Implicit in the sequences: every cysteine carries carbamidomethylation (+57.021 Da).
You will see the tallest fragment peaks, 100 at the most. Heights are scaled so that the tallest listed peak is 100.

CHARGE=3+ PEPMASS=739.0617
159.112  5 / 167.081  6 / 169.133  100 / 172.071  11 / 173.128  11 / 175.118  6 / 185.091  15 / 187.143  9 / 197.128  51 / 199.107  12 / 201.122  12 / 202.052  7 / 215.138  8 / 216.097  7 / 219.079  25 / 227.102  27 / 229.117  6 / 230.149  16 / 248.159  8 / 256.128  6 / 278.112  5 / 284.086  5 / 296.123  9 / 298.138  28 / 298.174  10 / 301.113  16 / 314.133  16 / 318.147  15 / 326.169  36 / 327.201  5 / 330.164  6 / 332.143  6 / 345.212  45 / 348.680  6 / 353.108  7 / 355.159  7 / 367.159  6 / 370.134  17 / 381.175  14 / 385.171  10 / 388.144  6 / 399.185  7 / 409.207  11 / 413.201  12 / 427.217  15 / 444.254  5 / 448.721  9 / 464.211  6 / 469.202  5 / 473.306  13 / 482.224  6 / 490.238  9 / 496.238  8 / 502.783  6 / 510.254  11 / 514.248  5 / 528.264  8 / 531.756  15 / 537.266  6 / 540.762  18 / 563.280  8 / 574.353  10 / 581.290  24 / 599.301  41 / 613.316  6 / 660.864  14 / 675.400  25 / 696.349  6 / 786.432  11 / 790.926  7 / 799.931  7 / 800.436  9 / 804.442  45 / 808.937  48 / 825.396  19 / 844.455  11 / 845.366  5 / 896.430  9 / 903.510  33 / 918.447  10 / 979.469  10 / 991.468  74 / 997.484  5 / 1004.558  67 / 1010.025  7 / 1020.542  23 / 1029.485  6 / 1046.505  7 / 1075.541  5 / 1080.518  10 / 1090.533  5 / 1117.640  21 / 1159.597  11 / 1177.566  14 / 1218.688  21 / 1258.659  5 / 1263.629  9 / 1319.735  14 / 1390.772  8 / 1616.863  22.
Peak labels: 169.133 a2, 173.128 TV-CO internal, 187.143 TL-CO internal, 197.128 b2, 199.107 PT internal, 201.122 TV internal, 215.138 TL internal, 227.102 PE internal, 229.117 VE internal, 230.149 y2-H2O, 248.159 y2, 298.138 APE internal, 298.174 a3, 314.133 ETT-H2O internal, 326.169 b3, 327.201 y3-H2O, 330.164 VET internal, 332.143 ETT internal, 345.212 y3, 399.185 TAPE internal, 409.207 b4-H2O, 427.217 b4, 473.306 y4, 502.783 y9^2, 510.254 b5-H2O, 528.264 b5, 574.353 y5, 581.290 b6-H2O, 599.301 b6, 613.316 PEATTL internal, 675.400 y6, 696.349 b7, 786.432 y7-H2O, 799.931 y15-H2O^2, 800.436 y15-H2O^2 13C, 804.442 y7, 808.937 y15^2, 825.396 b8, 844.455 y16^2, 896.430 b9, 903.510 y8, 979.469 b10-H2O, 997.484 b10, 1004.558 y9, 1010.025 y19^2, 1080.518 b11-H2O, 1117.640 y10, 1218.688 y11, 1319.735 y12, 1390.772 y13, 1616.863 y15
Interpretation: PVETTAPEATTLTVETTKPTK
Match probability: 0.99
PTMs: none | Elemental formula: C96H163N23O36 | Precursor error: +0.1 ppm | Matched intensity: 65% | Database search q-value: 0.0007 | Protein: VWFD domain-containing protein (A0A671UB16) | Position in protein: 1260-1280 | Measured neutral mass: 2214.163 Da

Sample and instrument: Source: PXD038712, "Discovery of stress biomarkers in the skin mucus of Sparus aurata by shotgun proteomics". The sample originates from Sparus aurata. Experimental condition: material: skin mucus; treatment: hypoxia. Proteolytic enzyme: trypsin. Spectra were acquired on Q Exactive.